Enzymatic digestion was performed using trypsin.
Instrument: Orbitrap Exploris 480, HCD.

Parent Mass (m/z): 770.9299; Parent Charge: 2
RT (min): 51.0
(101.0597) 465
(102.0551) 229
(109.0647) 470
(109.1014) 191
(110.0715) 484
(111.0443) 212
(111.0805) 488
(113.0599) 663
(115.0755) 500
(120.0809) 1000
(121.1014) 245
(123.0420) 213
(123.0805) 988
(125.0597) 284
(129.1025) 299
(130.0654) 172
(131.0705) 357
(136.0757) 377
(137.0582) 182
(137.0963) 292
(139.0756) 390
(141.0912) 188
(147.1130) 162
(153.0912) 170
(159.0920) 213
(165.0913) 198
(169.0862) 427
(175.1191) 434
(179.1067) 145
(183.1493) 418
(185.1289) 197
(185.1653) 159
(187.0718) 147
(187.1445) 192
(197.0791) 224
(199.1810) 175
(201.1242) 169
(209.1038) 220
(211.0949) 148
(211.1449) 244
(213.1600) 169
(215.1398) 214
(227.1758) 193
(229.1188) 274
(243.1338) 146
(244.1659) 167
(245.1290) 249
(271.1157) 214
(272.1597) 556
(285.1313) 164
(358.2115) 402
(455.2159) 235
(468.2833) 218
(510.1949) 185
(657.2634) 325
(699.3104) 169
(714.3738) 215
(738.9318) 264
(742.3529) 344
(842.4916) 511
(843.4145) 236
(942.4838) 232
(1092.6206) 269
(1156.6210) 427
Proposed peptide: SALITLVEHALM[Oxidation]AR (90%)
Modified residues: oxidation on M12
Chemical formula: C67H117N19O20S
Theoretical neutral mass: 1539.8443 Da
Bonds covered: 6 of 13
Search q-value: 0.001
Explained peaks: 272.1597 is b3 | 110.0715 is imm. H | 175.1191 is y1 | 1156.6210 is y10 | 1092.6206 is y10-64 | 738.9318 is p-64^2 | 843.4145 is y7 | 942.4838 is y8 | 102.0551 is imm. E | 468.2833 is b5-18 | 714.3738 is y6 | 244.1659 is a3